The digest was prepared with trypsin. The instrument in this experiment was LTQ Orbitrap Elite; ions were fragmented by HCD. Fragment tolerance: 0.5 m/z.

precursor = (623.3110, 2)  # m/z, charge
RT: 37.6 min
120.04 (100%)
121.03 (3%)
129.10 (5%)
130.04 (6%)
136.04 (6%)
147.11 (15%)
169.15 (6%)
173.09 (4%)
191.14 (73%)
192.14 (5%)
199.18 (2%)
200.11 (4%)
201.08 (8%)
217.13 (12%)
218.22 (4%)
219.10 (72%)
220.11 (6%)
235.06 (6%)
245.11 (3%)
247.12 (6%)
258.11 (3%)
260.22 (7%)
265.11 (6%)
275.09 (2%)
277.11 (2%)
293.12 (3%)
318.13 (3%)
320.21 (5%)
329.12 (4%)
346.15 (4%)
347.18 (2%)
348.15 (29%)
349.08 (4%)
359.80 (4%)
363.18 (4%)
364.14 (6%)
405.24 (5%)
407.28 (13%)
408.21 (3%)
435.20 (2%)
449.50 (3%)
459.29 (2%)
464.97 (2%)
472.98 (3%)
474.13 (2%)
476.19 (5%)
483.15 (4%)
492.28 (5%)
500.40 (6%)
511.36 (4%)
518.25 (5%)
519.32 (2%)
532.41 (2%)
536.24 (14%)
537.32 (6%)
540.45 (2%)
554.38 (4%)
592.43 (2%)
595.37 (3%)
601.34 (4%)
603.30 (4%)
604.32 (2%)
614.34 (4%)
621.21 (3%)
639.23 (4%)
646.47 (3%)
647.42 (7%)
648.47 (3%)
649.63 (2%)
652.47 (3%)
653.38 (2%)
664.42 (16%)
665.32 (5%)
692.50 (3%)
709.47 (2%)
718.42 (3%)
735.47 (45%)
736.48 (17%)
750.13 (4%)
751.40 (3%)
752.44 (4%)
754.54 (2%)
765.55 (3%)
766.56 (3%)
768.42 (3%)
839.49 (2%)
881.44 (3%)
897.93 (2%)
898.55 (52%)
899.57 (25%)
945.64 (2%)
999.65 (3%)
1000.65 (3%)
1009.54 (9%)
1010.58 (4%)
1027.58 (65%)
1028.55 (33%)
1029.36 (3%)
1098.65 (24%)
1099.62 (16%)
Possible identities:
1. FAEYAQEFIK (99%)
Formula: C60H84N12O17
Error: -0.2 ppm
Bond coverage: 9 of 9
Observed mass: 1244.607 Da
Peak assignments: {"y_1-18": 129.10, "imm. Y": 136.04, "y_1": 147.11, "a_2": 191.14, "b_2-18": 201.08, "b_2": 219.10, "y_2": 260.22, "a_3": 320.21, "b_3": 348.15, "y_3": 407.28, "y_3+i": 408.21, "y_4": 536.24, "y_4+i": 537.32, "y_5-18": 646.47, "y_5-17": 647.42, "y_5-17+i": 648.47, "y_5": 664.42, "y_5+i": 665.32, "y_6-17": 718.42, "y_6": 735.47, "y_6+i": 736.48, "b_7": 839.49, "y_7-17": 881.44, "y_7": 898.55, "y_7+i": 899.57, "y_8-18": 1009.54, "y_8": 1027.58, "y_8+i": 1028.55, "y_9": 1098.65}